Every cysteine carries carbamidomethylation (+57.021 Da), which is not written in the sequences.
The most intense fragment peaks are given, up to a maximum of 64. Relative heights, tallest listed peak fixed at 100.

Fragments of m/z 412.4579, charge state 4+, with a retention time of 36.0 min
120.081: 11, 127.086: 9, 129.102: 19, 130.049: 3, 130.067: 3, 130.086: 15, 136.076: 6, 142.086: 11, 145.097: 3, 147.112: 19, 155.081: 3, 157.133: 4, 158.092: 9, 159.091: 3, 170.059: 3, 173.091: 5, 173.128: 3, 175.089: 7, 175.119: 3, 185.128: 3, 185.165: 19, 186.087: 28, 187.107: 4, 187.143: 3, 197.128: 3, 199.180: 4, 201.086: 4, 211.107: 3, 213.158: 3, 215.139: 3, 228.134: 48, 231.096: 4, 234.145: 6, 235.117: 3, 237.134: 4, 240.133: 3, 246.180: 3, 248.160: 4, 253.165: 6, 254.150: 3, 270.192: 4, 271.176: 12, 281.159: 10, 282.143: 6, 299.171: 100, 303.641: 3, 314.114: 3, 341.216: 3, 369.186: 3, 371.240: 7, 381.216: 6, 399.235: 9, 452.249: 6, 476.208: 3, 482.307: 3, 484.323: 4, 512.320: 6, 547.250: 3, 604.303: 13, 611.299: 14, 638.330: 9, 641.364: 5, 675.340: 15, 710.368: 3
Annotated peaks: b2-NH3++ (127.086), y1-H2O+ (129.102), y1-NH3+ (130.086), y1+ (147.112), b2-NH3+ (253.165), b2+ (270.192), a3+ (371.240), b3+ (399.235), a4+ (484.323), b4+ (512.320), y5+ (604.303), b5+ (641.364), y6+ (675.340)
Leading candidate: IRELEEAMAGERDK (99%)
Modified residues: none
Elemental formula: C67H115N21O25S
Mass error: -4.2 ppm
Intensity explained: 24%
Bond coverage: 7 of 13
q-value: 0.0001

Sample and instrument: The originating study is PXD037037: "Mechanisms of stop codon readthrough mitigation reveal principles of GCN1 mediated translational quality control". The study's record names Caenorhabditis elegans and Homo sapiens. The peptides result from digestion with trypsin. MS/MS on Q Exactive HF, fragmentation by HCD.